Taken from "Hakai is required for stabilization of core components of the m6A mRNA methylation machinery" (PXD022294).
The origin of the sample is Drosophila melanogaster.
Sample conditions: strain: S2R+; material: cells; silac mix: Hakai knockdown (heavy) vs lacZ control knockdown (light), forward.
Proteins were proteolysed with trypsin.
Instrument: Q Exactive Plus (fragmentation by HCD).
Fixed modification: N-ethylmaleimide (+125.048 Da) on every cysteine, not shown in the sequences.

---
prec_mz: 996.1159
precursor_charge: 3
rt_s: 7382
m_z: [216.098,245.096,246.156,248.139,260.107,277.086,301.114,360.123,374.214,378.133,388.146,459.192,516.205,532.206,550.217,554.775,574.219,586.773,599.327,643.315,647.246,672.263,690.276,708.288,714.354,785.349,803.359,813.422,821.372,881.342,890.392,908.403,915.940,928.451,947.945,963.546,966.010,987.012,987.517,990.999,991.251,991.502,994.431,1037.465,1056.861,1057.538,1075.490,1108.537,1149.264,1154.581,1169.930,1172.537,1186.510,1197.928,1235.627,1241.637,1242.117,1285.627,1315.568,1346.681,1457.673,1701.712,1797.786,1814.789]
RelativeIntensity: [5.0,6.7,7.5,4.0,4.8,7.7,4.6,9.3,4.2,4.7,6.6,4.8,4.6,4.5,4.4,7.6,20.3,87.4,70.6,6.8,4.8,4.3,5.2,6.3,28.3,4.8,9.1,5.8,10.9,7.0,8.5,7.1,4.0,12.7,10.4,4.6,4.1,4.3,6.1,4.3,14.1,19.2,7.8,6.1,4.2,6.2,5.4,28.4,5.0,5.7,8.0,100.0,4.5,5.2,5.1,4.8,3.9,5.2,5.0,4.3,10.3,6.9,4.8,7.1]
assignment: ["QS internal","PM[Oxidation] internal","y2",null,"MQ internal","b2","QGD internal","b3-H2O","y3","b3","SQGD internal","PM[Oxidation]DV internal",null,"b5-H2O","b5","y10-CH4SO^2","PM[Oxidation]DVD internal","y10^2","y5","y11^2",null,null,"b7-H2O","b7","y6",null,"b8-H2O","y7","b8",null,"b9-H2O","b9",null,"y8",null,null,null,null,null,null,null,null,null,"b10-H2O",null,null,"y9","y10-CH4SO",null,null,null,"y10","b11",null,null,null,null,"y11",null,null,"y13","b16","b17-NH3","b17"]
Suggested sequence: M[Oxidation]ETTASALSFMQSQGDIPM[Oxidation]DVDPQQAR
How sure: 99%
Calculated mass: 2985.3154 Da
Mass error: +3.5 ppm
Matched intensity: 76%
Cleavages seen: 17 of 26
Residues whose order the peaks leave open: M1-E2, T4-A5, S6-A7, F10-M11, Q12-Q14, G15-D16, P23-Q24, A26-R27